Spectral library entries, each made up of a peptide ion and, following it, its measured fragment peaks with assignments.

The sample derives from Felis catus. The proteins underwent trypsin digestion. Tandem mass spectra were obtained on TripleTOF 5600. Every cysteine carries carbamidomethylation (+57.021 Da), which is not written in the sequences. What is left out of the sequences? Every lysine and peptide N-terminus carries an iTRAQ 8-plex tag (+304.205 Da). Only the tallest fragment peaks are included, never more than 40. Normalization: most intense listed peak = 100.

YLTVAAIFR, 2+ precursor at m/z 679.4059
136.08 [5] immonium Y
141.09 [4]
143.10 [5]
145.11 [6]
149.12 [3]
175.12 [10] y1
201.18 [8]
203.18 [4]
205.19 [3]
219.20 [6]
305.16 [5] y2-NH3
305.21 [5] tag ion
440.28 [6] a1
451.32 [7]
468.27 [17] b1
577.34 [7] y5
581.36 [5] b2
664.39 [4] b3-H2O
676.42 [6] y6
777.45 [11] y7
778.48 [3]
852.50 [5] b5
890.51 [6]
890.53 [14]
890.55 [20] y8
890.59 [6]
923.52 [5]
923.56 [6] b6
1053.61 [73]
1054.55 [4]
1054.58 [9]
1054.65 [5]
1139.62 [5]
1209.68 [4]
1211.67 [3]
1211.71 [6]
1213.72 [6]
1215.69 [4]
1215.72 [3]
1357.81 [100] precursor
ID confidence: 0.99

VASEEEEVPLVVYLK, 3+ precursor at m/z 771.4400
136.08 [15] immonium Y
143.11 [28]
145.10 [16]
145.11 [15]
175.12 [29]
183.15 [46] internal-PL-CO
201.18 [51]
203.19 [22]
205.19 [21]
211.14 [64] internal-PL
219.19 [28]
221.20 [17]
223.20 [16]
259.09 [20] internal-EE
305.21 [30] tag ion
310.21 [32] internal-VPL
404.28 [73] b1
451.31 [100] y1
475.32 [31] b2
562.34 [20] b3
564.38 [22]
564.40 [29] y2
691.39 [35] b4
727.46 [55] y3
820.43 [43] b5
826.52 [23] y4
826.55 [16]
925.60 [15] y5
949.44 [20]
949.47 [25] b6
949.50 [22]
1078.46 [29]
1078.51 [70] b7
1078.55 [64]
1079.49 [24]
1135.74 [18] y7
1177.54 [16]
1177.58 [53] b8
1178.61 [18]
1542.81 [15]
ID confidence: 0.99

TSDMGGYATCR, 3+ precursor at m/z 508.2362
104.05 [14] immonium M
136.07 [100] immonium Y
143.10 [13]
145.10 [15]
157.10 [21]
158.08 [28]
158.09 [19] y1-NH3
160.09 [51]
162.09 [17]
162.10 [38]
163.10 [45]
175.12 [30] y1
193.10 [33]
201.18 [23]
203.06 [13] internal-SD
219.19 [18]
305.21 [17]
305.21 [16] tag ion
318.13 [30] y2-NH3
359.20 [13]
362.24 [15]
406.26 [13] b1
419.17 [15] y3-NH3
436.21 [19]
451.31 [12]
490.26 [17]
491.28 [18]
493.29 [14] b2
536.34 [13]
562.31 [15]
608.30 [42]
608.32 [88] b3
608.36 [13]
670.28 [11]
670.31 [13]
727.32 [29] y6
784.34 [65] y7
796.39 [13] b5
853.39 [28] b6
915.39 [13] y8
ID confidence: 0.99